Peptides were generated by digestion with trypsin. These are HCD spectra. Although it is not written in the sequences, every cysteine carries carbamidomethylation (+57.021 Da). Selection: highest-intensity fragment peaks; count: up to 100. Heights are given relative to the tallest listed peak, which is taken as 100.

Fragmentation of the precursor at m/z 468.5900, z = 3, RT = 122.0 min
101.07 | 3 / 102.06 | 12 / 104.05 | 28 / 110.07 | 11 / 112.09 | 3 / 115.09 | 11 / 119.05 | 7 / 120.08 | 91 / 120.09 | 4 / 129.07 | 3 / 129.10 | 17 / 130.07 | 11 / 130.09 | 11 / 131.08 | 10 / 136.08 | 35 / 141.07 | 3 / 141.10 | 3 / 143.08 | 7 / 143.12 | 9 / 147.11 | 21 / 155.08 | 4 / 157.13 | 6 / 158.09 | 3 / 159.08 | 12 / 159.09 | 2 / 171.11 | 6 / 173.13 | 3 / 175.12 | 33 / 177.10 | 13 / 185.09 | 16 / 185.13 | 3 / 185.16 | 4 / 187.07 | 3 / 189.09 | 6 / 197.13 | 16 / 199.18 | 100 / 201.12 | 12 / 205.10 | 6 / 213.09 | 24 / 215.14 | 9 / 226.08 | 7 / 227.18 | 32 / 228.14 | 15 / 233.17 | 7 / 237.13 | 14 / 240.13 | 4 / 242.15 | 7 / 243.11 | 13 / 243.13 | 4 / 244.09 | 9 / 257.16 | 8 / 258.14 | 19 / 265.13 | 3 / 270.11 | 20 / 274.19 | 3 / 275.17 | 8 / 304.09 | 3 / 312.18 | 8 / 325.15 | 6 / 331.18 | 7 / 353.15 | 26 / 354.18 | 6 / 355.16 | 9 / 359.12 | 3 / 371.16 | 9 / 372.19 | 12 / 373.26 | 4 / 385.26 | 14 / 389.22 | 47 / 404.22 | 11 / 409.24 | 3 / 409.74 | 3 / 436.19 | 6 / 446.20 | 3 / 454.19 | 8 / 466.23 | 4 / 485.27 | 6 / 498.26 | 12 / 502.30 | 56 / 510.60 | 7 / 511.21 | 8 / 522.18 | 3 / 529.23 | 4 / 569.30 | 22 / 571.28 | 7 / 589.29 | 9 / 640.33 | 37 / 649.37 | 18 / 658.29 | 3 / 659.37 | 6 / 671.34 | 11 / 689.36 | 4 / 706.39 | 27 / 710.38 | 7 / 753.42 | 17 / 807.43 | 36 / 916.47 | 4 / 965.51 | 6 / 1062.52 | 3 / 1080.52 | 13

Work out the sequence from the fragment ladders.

The neutral mass is 1402.748 Da for the 3+ precursor at m/z 468.5900.

From the C-terminus, the y series, with water plus one proton (19.018) as its origin:
y1 147.11: +128.09 = K
y2 275.17: +128.06 = Q
y3 389.22: +114.05 = N
y4 502.30: +113.08 = L/I
y5 649.37: +147.07 = F
y6 706.39: +57.02 = G
y7 807.43: +101.04 = T
y9 965.51: +158.08 = possibly A + S, or G + T
y10 1080.52: +115.01 = D
Last y -> MH+ (whole peptide): 323.24 = an open gap

These steps get as far as [323.24]D[158.08]TGFLNQK, leaving the gaps open. Leu and Ile weigh the same, so both are written L.

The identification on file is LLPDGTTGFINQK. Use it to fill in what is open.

LLP weighs 323.221, for the gap of 323.24.
GT weighs 158.069, for the gap of 158.08.
Its calculated mass is 1402.746 Da, and the precursor gives 1402.748.

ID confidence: very strong, 99%
Interpreted peaks: 101.07 imm(Q); 120.08 imm(F); 129.10 y1-18; 130.09 y1-17; 131.08 GT-28 internal; 141.07 GT-18 internal; 147.11 y1; 159.08 GT internal; 177.10 GF-28 internal; 185.09 PD-28 internal; 199.18 a2; 205.10 GF internal; 213.09 PD internal; 227.18 b2; 228.14 IN internal; 243.11 NQ internal; 257.16 y2-18; 258.14 y2-17; 270.11 PDG internal; 275.17 y2; 371.16 PDGT internal; 372.19 y3-17; 389.22 y3; 404.22 y7^2; 485.27 y4-17; 502.30 y4; 529.23 PDGTTG internal; 589.29 y11^2; 649.37 y5; 689.36 y6-17; 706.39 y6; 807.43 y7; 965.51 y9; 1062.52 y10-18; 1080.52 y10